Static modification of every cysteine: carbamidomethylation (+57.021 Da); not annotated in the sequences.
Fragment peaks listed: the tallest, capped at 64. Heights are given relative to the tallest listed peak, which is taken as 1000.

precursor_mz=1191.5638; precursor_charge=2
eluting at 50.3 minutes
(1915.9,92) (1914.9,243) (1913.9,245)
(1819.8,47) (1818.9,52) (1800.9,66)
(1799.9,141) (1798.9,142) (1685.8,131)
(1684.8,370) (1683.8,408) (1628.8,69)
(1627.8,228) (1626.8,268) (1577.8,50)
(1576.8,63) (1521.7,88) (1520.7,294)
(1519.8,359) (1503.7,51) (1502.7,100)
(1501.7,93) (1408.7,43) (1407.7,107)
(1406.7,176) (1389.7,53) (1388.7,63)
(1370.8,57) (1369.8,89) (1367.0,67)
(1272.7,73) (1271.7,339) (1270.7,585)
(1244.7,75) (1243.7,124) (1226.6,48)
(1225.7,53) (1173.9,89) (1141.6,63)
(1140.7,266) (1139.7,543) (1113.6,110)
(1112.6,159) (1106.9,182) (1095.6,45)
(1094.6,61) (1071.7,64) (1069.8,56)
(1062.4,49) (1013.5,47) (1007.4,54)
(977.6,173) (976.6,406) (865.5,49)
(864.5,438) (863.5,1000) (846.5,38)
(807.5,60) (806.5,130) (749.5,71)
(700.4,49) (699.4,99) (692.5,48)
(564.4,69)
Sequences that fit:
* VAAQVDDGPCVMYIGGGGAGNFVK 0.99
PTMs: only the fixed ones
Precursor mass error: -0.6 ppm
Intensity explained: 88%
Cleavages seen: 14 of 23
Matched peaks: 564.4 is y5, 692.5 is y7, 699.4 is b7, 700.4 is b7 iso1, 749.5 is y8, 806.5 is y9, 807.5 is y9 iso1, 846.5 is y10-NH3, 863.5 is y10, 864.5 is y10 iso1, 976.6 is y11, 977.6 is y11 iso1, 1013.5 is b10, 1094.6 is b11-H2O, 1106.9 is y22++, 1112.6 is b11, 1113.6 is b11 iso1, 1139.7 is y12, 1140.7 is y12 iso1, 1225.7 is b12-H2O, 1243.7 is b12, 1244.7 is b12 iso1, 1270.7 is y13, 1271.7 is y13 iso1, 1369.8 is y14, 1370.8 is y14 iso1, 1388.7 is b13-H2O, 1406.7 is b13, 1407.7 is b13 iso1, 1501.7 is b14-H2O, 1502.7 is b14-NH3, 1503.7 is b14-NH3 iso1, 1519.8 is b14, 1520.7 is b14 iso1, 1576.8 is b15, 1577.8 is b15 iso1, 1626.8 is y16, 1627.8 is y16 iso1, 1683.8 is y17, 1684.8 is y17 iso1, 1798.9 is y18, 1799.9 is y18 iso1, 1818.9 is b19, 1819.8 is b19 iso1, 1913.9 is y19, 1914.9 is y19 iso1

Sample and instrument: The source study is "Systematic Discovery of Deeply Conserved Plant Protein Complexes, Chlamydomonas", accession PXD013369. organism=Chlamydomonas reinhardtii. Sample details: run type: fraction series; material: whole cells; fraction: 50. The digesting enzyme was trypsin. The method of fragmentation was CID. Fragment m/z values are accurate only to about 0.5.